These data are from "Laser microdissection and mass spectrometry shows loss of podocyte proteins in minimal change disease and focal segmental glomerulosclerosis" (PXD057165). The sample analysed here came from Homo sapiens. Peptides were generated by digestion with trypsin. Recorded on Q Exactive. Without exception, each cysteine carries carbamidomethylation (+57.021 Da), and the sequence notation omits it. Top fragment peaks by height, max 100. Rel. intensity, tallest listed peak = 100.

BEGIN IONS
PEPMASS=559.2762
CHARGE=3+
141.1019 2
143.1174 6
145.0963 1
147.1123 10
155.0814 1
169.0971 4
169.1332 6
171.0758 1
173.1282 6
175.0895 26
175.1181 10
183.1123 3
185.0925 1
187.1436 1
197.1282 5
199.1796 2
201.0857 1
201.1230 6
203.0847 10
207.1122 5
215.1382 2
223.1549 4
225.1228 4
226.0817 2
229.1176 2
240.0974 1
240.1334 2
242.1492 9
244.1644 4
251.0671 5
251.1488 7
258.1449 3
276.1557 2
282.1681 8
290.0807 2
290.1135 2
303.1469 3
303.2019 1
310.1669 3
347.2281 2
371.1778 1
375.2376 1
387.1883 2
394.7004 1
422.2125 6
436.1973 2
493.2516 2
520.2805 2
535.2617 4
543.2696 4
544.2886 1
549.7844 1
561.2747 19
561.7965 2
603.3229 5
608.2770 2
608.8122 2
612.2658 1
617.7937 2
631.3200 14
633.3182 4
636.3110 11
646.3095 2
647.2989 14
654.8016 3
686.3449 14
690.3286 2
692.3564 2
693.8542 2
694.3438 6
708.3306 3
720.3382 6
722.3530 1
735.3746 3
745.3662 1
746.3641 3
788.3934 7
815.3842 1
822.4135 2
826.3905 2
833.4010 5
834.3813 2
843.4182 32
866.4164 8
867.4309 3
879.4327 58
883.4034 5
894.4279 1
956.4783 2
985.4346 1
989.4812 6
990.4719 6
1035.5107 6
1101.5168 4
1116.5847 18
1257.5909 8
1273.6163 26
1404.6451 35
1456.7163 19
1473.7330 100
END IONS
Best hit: AMSLCK(+14.02)QPVENQEK (strong)
Share of listed intensity explained: 39%
Cleavages seen: 8 of 13
Organism: Homo sapiens
Precursor neutral mass: 1674.807 Da
Order taken from the database: A1-M2, C5-Q7, E10-Q12
Explained peaks: 147.1123: y1; 175.0895: a2; 203.0847: b2; 258.1449: y2-H2O; 276.1557: y2; 290.1135: b3; 387.1883: y3-NH3; 422.2125: y7++; 544.2886: int. LCK(+14.02)Q; 647.2989: y5; 693.8542: y11++; 746.3641: y6; 815.3842: b7-H2O; 826.3905: y7-NH3; 833.4010: b7; 843.4182: y7; 1273.6163: y10; 1456.7163: y12-NH3; 1473.7330: y12